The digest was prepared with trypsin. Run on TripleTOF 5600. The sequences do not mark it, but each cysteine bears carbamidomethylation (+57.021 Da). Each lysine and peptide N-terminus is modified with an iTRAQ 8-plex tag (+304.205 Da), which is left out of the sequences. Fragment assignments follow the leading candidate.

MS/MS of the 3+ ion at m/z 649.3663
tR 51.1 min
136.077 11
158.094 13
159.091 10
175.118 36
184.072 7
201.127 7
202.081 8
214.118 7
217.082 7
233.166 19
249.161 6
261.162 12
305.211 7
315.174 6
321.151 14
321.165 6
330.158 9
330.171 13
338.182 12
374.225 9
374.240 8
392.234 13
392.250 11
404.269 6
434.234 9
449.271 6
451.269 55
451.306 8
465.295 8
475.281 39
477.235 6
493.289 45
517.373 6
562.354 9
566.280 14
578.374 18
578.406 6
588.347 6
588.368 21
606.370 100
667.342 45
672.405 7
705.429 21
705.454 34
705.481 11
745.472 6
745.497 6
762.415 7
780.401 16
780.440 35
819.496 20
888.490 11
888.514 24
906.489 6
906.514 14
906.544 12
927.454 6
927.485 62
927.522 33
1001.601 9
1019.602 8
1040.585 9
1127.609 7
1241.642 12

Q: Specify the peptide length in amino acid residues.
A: A total of 14 residues.

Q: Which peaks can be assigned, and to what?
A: 175.118 y1 +R, 338.182 y2 +Y, 451.269 y3 +L, 667.342 y5 +TD, 780.440 y6 +L, 927.485 y7 +F, 1040.585 y8 +L, 1127.609 y9 +S, 1241.642 y10 +N, 392.250 b1 +S, 493.289 b2 +T, 606.370 b3 +L, 705.454 b4 +V, 819.496 b5 +N, 906.514 b6 +S, 1019.602 b7 +L, 158.094 y1-17, 321.151 y2-17, 434.234 y3-17, 762.415 y6-18, 475.281 b2-18, 588.368 b3-18, 888.514 b6-18, 1001.601 b7-18, 465.295 a2, 578.374 a3, 184.072 NS-18 internal, 202.081 NS internal, 214.118 VN internal, 217.082 TD internal, 233.166 LF-28 internal, 261.162 LF internal, 477.235 FLTD internal, 136.077 immonium Y, 305.211 whole tag

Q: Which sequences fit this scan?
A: STLVNSLFLTDLYR, secure